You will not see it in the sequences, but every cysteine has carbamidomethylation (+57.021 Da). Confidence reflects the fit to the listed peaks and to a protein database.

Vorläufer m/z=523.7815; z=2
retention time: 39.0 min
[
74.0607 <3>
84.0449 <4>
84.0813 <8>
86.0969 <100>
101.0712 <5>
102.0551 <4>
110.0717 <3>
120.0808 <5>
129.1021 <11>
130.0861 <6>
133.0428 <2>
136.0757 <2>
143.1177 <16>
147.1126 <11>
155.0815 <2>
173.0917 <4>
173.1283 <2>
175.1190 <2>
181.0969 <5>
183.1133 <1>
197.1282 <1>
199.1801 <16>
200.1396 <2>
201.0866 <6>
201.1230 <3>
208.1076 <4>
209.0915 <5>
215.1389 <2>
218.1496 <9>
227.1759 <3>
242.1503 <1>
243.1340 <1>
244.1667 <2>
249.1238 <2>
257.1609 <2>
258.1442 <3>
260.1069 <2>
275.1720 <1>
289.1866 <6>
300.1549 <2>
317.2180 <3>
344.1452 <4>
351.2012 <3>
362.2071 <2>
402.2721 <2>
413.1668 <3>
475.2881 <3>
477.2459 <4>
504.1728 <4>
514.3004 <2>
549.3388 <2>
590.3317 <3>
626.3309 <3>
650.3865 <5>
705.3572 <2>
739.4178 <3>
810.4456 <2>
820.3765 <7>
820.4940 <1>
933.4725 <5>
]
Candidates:
1. ILDDICVAK: 0.99
Modifications: only the fixed ones; Share of listed intensity explained: 61%; Bond coverage: 8 of 8; Protein match: Lysine--tRNA ligase (KARS1, Q15046); Taxon: Homo sapiens; Observed mass: 1045.548 Da; Order taken from the database: none
What each peak is: {"84.08": "immonium K-NH3", "86.10": "immonium L/I", "129.10": "y1-H2O", "130.09": "y1-NH3", "133.04": "immonium C(cam)", "147.11": "y1", "199.18": "a2", "200.14": "y2-H2O", "201.12": "y2-NH3", "218.15": "y2", "227.18": "b2", "260.11": "int. CV", "317.22": "y3", "344.15": "int. LDD", "477.25": "y4", "504.17": "int. DDIC", "590.33": "y5", "705.36": "y6", "820.38": "y7", "933.47": "y8"}

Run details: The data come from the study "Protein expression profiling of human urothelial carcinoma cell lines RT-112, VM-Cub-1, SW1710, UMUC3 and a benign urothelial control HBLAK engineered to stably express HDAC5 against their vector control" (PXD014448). Organism: Homo sapiens. Experimental condition: strain: UM-UC-3; material: cultured cells; genotype: empty vector control; health: urothelial carcinoma; medium: DMEM GlutaMAX with 10% fetal calf serum. Digestion enzyme: trypsin. How were the spectra acquired? On Q Exactive, using HCD.